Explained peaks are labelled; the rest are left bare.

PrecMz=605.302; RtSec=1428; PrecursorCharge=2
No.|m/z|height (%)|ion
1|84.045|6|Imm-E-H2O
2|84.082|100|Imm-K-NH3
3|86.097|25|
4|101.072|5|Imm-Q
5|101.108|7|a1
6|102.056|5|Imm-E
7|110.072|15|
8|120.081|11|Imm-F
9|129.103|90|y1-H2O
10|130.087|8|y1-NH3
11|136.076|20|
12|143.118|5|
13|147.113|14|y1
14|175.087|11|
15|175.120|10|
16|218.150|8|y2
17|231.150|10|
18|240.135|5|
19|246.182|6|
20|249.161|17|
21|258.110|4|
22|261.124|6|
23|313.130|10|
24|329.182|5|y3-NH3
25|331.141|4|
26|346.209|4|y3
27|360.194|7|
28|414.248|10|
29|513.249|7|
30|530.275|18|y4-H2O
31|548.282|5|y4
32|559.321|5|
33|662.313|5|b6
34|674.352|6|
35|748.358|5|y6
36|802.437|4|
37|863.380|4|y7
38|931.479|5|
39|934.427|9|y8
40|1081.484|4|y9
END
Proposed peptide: KFADAEW(+15.99)QAK
How sure: very likely
Not ruled out: n/a
Mods: oxidation on W7; Formula: C55H80N14O17; Monoisotopic mass: 1208.5826 Da; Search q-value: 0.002

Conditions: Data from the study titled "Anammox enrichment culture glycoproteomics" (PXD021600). Organisms in this study: Candidatus Kuenenia stuttgartensis and Candidatus Brocadia sapporoensis. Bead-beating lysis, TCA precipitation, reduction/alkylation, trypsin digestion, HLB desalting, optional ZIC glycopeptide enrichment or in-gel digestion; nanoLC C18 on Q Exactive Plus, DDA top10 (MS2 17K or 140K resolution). Conditions of this sample: material: enrichment culture biomass. Proteins were proteolysed with trypsin. Fragmentation by HCD.